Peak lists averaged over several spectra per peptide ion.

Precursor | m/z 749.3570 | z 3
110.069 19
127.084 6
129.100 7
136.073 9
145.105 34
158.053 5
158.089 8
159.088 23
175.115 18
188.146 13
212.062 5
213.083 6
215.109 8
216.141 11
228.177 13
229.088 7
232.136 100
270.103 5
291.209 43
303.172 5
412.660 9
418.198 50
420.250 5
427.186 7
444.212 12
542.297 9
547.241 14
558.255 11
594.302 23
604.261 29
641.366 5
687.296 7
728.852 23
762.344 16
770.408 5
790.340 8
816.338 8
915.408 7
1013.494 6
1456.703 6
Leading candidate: [iTRAQ4plex]-ASDEGWPGDK[iTRAQ4plex]VEENPDGR (confidence 0.99)
Modified residues: an iTRAQ 4-plex tag on the N-terminus and an iTRAQ 4-plex tag on K10
Monoisotopic mass: 2245.0491 Da
Intensity explained: 78%
Peaks accounted for:
110.069 19 unknown
127.084 6 unknown
129.100 7 unknown
136.073 9 unknown
145.105 34 whole tag
158.053 5 unknown
158.089 8 y1-NH3
159.088 23 imm(W)
175.115 18 y1
188.146 13 a1
212.062 5 unknown
213.083 6 internal PD
215.109 8 y2-NH3
216.141 11 b1
228.177 13 unknown
229.088 7 unknown
232.136 100 y2
270.103 5 internal PGD
291.209 43 unknown
303.172 5 b2
412.660 9 unknown
418.198 50 b3
420.250 5 unknown
427.186 7 y4-NH3
444.212 12 y4
542.297 9 internal PGDK[iTRAQ4plex]
547.241 14 b4
558.255 11 y5
594.302 23 y9++
604.261 29 b5
641.366 5 internal PGDK[iTRAQ4plex]V
687.296 7 y6
728.852 23 y12++
762.344 16 a6
770.408 5 internal PGDK[iTRAQ4plex]VE
790.340 8 b6
816.338 8 y7
915.408 7 y8
1013.494 6 unknown
1456.703 6 y12

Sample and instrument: The sample under study is from Plasmodium falciparum. Fragmentation technique: HCD.